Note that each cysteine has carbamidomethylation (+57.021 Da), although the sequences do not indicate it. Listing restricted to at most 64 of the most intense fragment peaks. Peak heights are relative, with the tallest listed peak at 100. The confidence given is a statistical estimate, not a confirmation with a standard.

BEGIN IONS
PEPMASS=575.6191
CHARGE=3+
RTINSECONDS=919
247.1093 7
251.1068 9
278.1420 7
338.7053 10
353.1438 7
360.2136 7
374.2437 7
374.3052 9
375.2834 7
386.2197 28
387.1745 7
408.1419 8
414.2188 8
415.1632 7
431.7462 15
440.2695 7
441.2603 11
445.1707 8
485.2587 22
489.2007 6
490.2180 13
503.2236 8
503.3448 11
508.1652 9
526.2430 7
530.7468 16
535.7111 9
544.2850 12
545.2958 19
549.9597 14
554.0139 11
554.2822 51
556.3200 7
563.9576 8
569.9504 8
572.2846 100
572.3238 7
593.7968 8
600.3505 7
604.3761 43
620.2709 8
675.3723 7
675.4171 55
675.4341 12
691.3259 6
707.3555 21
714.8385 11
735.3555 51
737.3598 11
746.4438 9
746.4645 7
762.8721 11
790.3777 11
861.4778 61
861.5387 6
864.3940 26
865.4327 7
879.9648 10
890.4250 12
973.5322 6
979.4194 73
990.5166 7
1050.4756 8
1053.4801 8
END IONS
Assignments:
604.3761,y5
675.4171,y6
746.4438,y7
861.4778,y8
990.5166,y9
414.2188,b3
485.2587,b4
572.2846,b5
735.3555,b6
864.3940,b7
979.4194,b8
490.2180,b8²⁺
1050.4756,b9
554.2822,b5-H2O
386.2197,a3
707.3555,a6
569.9504,p-NH3³⁺
251.1068,SY internal
408.1419,YED internal
Best hit: RQEASYEDAATEKVK (prob. 0.90)
Modifications: none
Chemical formula: C72H117N21O28
Calculated mass: 1723.8377 Da
Cleavages seen: 8 of 14
Protein match: Transcription initiation factor TFIID subunit 15b (TAF15B, Q94KD0)
Taxon: Arabidopsis thaliana
Observed mass: 1723.835 Da
Residues the ladder does not order: R1-E3, T11-K15

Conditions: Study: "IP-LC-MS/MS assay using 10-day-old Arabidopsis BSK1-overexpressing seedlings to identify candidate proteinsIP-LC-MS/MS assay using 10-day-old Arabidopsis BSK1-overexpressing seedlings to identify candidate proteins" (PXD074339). Sample source (organism): Arabidopsis thaliana. Sample conditions: material: seedlings; time: 10 days; extract: anti-GFP immunoprecipitation. Proteolytic enzyme: trypsin. Mass spectrometer: timsTOF Pro. Fragmentation method: CID.